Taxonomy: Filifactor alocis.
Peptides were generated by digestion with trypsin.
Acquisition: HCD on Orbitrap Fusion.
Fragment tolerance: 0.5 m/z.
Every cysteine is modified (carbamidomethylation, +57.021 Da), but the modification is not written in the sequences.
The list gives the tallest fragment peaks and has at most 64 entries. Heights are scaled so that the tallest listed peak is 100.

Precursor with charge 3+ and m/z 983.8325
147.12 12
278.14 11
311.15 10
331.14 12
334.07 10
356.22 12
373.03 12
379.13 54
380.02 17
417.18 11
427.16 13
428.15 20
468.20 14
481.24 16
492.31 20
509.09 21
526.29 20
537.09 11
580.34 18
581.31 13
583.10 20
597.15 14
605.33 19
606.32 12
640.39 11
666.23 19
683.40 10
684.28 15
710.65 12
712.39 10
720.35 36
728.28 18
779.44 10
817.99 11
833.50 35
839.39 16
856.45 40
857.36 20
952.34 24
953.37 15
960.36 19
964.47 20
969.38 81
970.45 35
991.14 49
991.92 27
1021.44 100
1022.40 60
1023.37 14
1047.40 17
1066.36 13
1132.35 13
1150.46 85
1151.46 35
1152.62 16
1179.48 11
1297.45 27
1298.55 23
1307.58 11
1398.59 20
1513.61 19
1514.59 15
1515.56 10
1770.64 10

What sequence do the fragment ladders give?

The precursor is at m/z 983.8325, its charge is 3+, and its neutral mass is 2948.476 Da.

y ions: C-terminus first, starting mass water plus a proton (19.018):
y1 147.12: +128.10 = K/Q
y2 278.14: +131.02 = M
y3 379.13: +100.99 = T
y4 492.31: +113.18 = L/I
y5 605.33: +113.02 = L/I
y6 720.35: +115.02 = D
y7 833.50: +113.15 = L/I
y8 964.47: +130.97 = M
y9 1021.44: +56.97 = G
y10 1150.46: +129.02 = E
y12 1398.59: +248.13 = possibly F + T, or M(+15.99) + T
y13 1513.61: +115.02 = D
y 1770.64: +257.03 = possibly A + W, or C(+57.02) + P, or E + K/Q, or R + T
Subtracting the last y ion from MH+: 1178.84 = an unread stretch

The b ladder begins at 1.007 (a proton) and is read from the N-terminus:
b 356.22: +355.21 = an unread stretch
b 427.16: +70.94 = A
b 526.29: +99.13 = V
b 597.15: +70.86 = A
b 728.28: +131.13 = M
b 856.45: +128.17 = K/Q
b 969.38: +112.93 = L/I
b 1066.36: +96.98 = P
b 1179.48: +113.12 = L/I
b 1307.58: +128.10 = possibly K/Q, or A + G

Between the cleavages of b 1307.58 and y 1513.61, by the precursor mass: 129.30 = E

Combined: (355.21 Da)AVAM(K/Q)LPL(128.10 Da)ED(248.13 Da)EGMLDLLTM(K/Q). These steps give only the mass of each gap. L = Leu or Ile.

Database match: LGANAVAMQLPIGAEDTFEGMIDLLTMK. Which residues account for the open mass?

355.21 = LGAN (calculated 355.186)
128.10 = GA (calculated 128.059)
248.13 = TF (calculated 248.116)
Its calculated mass is 2948.470 Da, and the precursor gives 2948.476.

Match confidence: firm, 99%
Peak annotations: 147.12 [y1]; 278.14 [y2]; 356.22 [b4]; 379.13 [y3]; 380.02 [y3+i]; 417.18 [y7^2]; 427.16 [b5]; 492.31 [y4]; 526.29 [b6]; 580.34 [b7-NH3]; 597.15 [b7]; 605.33 [y5]; 720.35 [y6]; 728.28 [b8]; 817.99 [b17-H2O^2]; 833.50 [y7]; 839.39 [b9-NH3]; 856.45 [b9]; 964.47 [y8]; 969.38 [b10]; 970.45 [b10+i]; 991.14 [y18^2]; 1021.44 [y9]; 1022.40 [y9+i]; 1047.40 [y19^2]; 1066.36 [b11]; 1150.46 [y10]; 1151.46 [y10+i]; 1179.48 [b12]; 1297.45 [y11 or y24^2]; 1307.58 [b14]; 1398.59 [y12]; 1513.61 [y13]; 1514.59 [y13+i]; 1770.64 [y16]